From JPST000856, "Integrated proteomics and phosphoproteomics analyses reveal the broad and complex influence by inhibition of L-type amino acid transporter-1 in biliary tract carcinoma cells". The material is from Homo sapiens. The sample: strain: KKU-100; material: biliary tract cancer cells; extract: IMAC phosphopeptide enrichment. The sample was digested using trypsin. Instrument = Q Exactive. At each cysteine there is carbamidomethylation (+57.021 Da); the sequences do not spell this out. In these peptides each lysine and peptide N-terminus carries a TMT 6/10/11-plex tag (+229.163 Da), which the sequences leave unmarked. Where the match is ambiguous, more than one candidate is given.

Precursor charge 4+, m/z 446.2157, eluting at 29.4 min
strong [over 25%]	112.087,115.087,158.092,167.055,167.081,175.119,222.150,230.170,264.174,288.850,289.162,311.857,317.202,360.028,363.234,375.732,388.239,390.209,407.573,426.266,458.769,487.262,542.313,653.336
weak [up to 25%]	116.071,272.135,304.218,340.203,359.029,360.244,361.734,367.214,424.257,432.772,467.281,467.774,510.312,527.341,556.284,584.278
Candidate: GRPARPS(ph)PS(ph)PTGGR (confidence 99%)
PTMs: phosphorylation on S7 and phosphorylation on S9 | Explained intensity: 42% | Bonds covered: 6 of 13 | Source protein: Centrosomal protein CCDC61 (CCDC61, Q9Y6R9) | Location: 328-341 | Species: Homo sapiens | Neutral mass: 1780.834 Da | Order not fixed by the main ion series: G1-R2, P3-P6, S7-S9
Interpreted peaks: immonium R-NH3 = 112.087, y1-NH3 = 158.092, y1 = 175.119, b2^2 = 222.150, intact tag = 230.170, y3-NH3 = 272.135, b6^3 = 288.850, y3 = 289.162, b5-NH3^2 = 375.732, y4 = 390.209, b6-NH3^2 = 424.257, b2-NH3 = 426.266, b6^2 = 432.772, b7-H3PO4^2 = 467.281, y5 = 487.262, y6-H3PO4 = 556.284, y7-H3PO4 = 653.336